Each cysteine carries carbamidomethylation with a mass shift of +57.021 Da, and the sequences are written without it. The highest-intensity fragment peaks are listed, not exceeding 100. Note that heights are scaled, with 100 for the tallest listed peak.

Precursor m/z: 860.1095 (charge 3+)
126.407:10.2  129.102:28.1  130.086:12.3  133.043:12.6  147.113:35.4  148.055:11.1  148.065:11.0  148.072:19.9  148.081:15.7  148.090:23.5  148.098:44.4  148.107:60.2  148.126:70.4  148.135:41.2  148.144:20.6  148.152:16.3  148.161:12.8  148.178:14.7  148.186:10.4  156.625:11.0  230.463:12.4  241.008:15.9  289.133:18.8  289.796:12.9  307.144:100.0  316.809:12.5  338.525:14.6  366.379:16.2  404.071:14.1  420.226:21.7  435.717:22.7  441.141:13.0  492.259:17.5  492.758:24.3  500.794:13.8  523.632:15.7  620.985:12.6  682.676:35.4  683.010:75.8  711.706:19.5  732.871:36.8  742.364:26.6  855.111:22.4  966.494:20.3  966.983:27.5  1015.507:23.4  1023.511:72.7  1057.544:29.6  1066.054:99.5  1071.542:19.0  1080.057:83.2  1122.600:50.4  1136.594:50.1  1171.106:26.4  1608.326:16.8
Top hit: ADRVYHQLMGHRPQLENLLCK - probable, 90%
PTMs: only the fixed ones
Elemental formula: C111H180N36O31S2
Cleavages seen: 9 of 20
Precursor neutral mass: 2577.307 Da
Order taken from the database: A1-H6, M9-R12, P13-E16
Assigned peaks: 129.102 y_1-H2O+, 130.086 y_1-NH3+, 133.043 immonium C(cam), 147.113 y_1+, 289.133 y_2-H2O+, 307.144 y_2+, 420.226 y_3+, 435.717 b_7++, 492.259 b_8++, 732.871 b_12++, 742.364 b_6+, 966.494 b_16++, 1023.511 b_17++, 1071.542 b_18-NH3++, 1080.057 b_18++, 1136.594 b_19++

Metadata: The sample comes from Homo sapiens. Structural study of the dynactin complex combining cryo-EM with crosslinking mass spectrometry to build models of the shoulder and pointed end. Purified dynactin was crosslinked with BS3, digested, and crosslinked peptides were enriched by strong cation exchange and size exclusion chromatography fractionation before LC-MS/MS; crosslinks support subunit assignment. Conditions of this sample: run type: fraction series; material: purified dynactin complex from brain; treatment: BS3 crosslinking; dose: 1.5 mM BS3; time: 2 hours crosslinking at 4 °C; extract: strong cation exchange crosslink enrichment; fraction: SCX fractions 24-27. For digestion, trypsin was used. Recorded on Orbitrap Fusion Lumos.